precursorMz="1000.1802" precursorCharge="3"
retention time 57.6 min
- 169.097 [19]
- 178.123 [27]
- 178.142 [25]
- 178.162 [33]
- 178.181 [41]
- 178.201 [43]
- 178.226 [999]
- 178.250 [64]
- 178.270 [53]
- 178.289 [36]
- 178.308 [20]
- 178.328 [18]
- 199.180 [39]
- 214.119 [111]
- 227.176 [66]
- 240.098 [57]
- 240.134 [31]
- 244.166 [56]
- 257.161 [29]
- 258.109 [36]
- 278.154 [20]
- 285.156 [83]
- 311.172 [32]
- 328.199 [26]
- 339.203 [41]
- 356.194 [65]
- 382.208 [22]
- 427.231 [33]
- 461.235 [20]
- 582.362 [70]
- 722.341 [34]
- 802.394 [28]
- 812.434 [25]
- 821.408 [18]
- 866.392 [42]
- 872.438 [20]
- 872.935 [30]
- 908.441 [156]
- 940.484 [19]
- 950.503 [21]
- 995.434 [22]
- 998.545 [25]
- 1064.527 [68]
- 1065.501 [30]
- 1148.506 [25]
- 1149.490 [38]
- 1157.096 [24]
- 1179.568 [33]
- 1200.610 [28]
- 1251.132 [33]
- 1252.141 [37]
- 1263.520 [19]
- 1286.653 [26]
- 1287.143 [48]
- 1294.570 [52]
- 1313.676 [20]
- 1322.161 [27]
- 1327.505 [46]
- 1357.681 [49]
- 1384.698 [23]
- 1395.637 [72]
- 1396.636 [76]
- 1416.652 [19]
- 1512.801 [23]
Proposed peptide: AAAAAAATSSVEVKEEKQEESVTEPLQPK (99%)
PTMs: none
Elemental formula: C127H212N34O49
Theoretical neutral mass: 2997.5142 Da
Error: +1.5 ppm
Intensity explained: 23%
Neutral mass: 2997.519 Da
Labelled peaks: 214.119 [b3], 244.166 [y2], 257.161 [a4], 285.156 [b4], 328.199 [a5], 339.203 [int(PLQ)], 356.194 [b5], 427.231 [b6], 582.362 [y5], 872.438 [b11], 998.545 [y9], 1157.096 [y20^2], 1200.610 [y21^2], 1251.132 [y22^2], 1286.653 [y23^2], 1322.161 [y24^2], 1357.681 [b15], 1384.698 [y12], 1512.801 [y13]

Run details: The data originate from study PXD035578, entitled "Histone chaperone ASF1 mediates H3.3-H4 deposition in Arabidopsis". Sample source (organism): Arabidopsis thaliana. Co-immunoprecipitation of epitope-tagged ASF1 from young inflorescences; urea digestion with Lys-C and trypsin; C18 desalting; 140 min nano-LC gradient on an in-house ReproSil C18 column; Orbitrap Fusion/Lumos MS/MS. Sample details: strain: Col-0; method: IP-MS, 140 min gradient, Orbitrap. enzyme=trypsin. The fragments were produced by HCD.